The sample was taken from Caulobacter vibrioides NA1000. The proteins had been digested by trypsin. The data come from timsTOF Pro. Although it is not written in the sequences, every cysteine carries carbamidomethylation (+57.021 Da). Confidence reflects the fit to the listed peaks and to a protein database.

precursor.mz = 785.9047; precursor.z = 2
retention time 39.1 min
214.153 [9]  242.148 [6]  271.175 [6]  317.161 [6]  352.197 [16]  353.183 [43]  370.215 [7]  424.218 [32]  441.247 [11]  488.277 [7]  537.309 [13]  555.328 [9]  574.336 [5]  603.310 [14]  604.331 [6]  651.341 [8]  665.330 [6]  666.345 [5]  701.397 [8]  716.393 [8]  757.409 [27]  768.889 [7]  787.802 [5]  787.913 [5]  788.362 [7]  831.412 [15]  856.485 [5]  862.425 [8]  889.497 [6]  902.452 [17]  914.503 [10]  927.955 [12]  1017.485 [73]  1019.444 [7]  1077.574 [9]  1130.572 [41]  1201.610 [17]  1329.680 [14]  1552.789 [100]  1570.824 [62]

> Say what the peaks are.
[(488.277, "y4"), (603.310, "y5 +D"), (716.393, "y6 +L"), (831.412, "y7 +D"), (902.452, "y8 +A"), (1017.485, "y9 +D"), (1130.572, "y10 +I"), (1201.610, "y11 +A"), (1329.680, "y12 +Q"), (665.330, "y12 2+"), (242.148, "b2 +QL"), (370.215, "b3 +Q"), (441.247, "b4 +A"), (271.175, "y2-NH3"), (352.197, "b3-H2O"), (353.183, "b3-NH3"), (424.218, "b4-NH3"), (537.309, "b5-NH3"), (651.341, "b6-H2O"), (214.153, "a2")]

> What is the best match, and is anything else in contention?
{"QLQAIDADLDEALR": "99%"}

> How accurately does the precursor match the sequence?
m/z calculated: 785.9072. Resulting error: -3.2 ppm.